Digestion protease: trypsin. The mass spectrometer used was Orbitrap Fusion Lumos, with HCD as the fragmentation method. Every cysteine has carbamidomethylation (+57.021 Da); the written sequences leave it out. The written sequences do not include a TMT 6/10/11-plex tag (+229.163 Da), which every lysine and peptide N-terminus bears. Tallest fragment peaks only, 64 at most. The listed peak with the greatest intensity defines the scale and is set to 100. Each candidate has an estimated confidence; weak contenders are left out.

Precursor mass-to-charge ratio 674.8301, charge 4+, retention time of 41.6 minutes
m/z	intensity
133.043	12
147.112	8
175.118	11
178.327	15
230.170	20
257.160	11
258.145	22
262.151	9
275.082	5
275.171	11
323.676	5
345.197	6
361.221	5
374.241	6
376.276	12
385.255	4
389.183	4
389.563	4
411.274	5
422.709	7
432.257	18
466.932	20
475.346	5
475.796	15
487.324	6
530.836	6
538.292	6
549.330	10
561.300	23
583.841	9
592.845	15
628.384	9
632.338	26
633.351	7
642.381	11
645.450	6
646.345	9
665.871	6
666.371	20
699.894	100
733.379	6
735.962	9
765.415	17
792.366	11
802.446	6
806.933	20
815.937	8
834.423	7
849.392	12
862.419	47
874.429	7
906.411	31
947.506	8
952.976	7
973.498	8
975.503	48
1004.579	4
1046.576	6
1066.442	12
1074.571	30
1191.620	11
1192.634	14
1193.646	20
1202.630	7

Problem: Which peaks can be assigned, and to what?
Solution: y1 = 175.118; y2 = 262.151; y3 = 361.221; y4 = 432.257; y5 = 561.300; y6 = 632.338; y7 = 792.366; y8 = 849.392; y9 = 906.411; y10 = 1066.442; b3²⁺ = 411.274; b4²⁺ = 475.796; b5²⁺ = 549.330; b6²⁺ = 592.845; b7²⁺ = 642.381; b8²⁺ = 699.894; b8³⁺ = 466.932; b9²⁺ = 765.415; b10²⁺ = 815.937; b13²⁺ = 952.976; b6-H2O²⁺ = 583.841; b10-H2O²⁺ = 806.933; internal-AVS = 258.145; internal-CGG = 275.082; immonium C(cam) = 133.043; whole tag = 230.170

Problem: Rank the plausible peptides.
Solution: PKHEFSVDMTCGGCAEAVSR [99%]

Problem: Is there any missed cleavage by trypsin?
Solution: Cleavage did not occur after K2; the total is 1.

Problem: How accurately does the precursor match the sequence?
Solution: Taking 674.8303 as the calculated m/z, the error equals -0.3 ppm.

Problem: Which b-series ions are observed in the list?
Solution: b3, b4, b5, b6, b7, b8, b9, b10 and b13.

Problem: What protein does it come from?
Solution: Copper transport protein ATOX1 (ATOX1, O00244), residues 2 to 21.